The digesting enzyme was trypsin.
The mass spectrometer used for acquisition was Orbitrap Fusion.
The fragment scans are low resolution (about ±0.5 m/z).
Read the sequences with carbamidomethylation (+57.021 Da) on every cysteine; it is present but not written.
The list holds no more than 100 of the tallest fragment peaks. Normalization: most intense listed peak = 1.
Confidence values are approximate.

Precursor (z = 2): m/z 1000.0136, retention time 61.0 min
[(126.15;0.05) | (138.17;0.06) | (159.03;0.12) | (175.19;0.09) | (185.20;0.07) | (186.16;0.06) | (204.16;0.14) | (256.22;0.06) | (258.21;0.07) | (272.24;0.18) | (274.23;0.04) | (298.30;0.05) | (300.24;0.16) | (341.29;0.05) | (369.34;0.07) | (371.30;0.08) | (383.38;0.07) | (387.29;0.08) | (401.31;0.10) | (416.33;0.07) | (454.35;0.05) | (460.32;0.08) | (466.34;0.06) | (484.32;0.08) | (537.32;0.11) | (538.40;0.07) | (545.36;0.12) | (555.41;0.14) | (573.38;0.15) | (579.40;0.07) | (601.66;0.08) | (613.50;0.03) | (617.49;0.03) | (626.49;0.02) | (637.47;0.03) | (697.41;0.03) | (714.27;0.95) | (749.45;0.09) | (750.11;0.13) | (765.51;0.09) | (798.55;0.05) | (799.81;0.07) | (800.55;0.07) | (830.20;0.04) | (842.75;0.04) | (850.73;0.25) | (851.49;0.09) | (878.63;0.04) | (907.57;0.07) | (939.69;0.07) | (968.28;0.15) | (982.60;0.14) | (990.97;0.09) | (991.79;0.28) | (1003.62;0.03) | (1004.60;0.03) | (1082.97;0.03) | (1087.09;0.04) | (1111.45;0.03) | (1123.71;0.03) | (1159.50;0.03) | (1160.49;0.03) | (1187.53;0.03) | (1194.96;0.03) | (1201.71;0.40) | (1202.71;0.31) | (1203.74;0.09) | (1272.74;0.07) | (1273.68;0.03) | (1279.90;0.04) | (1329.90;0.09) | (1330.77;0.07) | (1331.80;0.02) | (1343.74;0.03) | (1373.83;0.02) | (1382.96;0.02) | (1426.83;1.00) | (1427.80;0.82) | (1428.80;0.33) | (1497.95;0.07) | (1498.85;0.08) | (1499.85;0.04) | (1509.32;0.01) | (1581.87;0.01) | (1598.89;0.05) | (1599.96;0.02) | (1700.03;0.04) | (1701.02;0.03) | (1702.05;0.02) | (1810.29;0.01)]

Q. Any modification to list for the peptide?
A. No, there is none to report.

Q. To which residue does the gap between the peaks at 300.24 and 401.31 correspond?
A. The observed gap, 101.07, agrees with the residue mass of threonine (T), 101.05.

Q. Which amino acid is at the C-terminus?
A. Arginine, written R.

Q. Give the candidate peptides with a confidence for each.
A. WLTTAPGAPTTHWYQIR
Confidence: near certain, 99%

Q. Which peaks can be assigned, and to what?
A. {"1426.83": "y12", "714.27": "y12^2", "1427.80": "y12 isotope", "1201.71": "y9", "1202.71": "y9 isotope", "850.73": "y15^2", "272.24": "a2", "300.24": "b2", "573.38": "b5", "555.41": "b5-H2O", "545.36": "a5", "401.31": "b3", "175.19": "y1", "990.97": "precursor-H2O^2", "765.51": "y5", "749.45": "y13^2", "1329.90": "y11", "601.66": "y9^2", "484.32": "b4-H2O", "1272.74": "y10", "1330.77": "y11 isotope", "383.38": "b3-H2O", "416.33": "y3", "1497.95": "y13", "579.40": "y4", "798.55": "b8", "1598.89": "y14", "1700.03": "y15", "1273.68": "y10 isotope", "1701.02": "y15 isotope", "1003.62": "y7", "1599.96": "y14 isotope", "1581.87": "y14-NH3"}